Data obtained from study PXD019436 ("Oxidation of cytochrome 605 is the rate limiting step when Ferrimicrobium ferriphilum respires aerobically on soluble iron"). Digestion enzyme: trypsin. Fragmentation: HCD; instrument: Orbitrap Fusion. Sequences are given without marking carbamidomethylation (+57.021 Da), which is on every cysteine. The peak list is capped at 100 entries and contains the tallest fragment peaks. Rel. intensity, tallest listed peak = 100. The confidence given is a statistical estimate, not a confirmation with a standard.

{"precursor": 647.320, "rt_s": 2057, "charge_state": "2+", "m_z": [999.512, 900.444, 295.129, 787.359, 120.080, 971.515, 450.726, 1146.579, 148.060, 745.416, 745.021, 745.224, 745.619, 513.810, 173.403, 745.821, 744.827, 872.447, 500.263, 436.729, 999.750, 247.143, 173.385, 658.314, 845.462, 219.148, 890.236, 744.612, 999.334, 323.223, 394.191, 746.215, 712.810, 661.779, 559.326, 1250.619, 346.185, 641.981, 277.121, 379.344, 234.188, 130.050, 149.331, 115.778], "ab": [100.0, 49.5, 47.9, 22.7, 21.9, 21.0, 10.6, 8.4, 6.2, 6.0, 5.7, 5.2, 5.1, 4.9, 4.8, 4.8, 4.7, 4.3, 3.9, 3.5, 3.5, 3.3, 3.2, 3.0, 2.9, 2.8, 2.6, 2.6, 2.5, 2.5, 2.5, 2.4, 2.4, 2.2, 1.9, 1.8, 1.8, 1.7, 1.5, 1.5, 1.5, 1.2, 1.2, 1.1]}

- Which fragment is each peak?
  120.080 [imm F], 130.050 [y1-18], 148.060 [y1], 219.148 [internal VF-28], 247.143 [internal VF], 277.121 [y2-18], 295.129 [y2], 450.726 [b8^2], 500.263 [b9^2], 658.314 [b6], 787.359 [b7], 872.447 [a8], 900.444 [b8], 971.515 [a9], 999.512 [b9], 1146.579 [b10]

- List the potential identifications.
  VRESGEELVFE
Confidence: 99%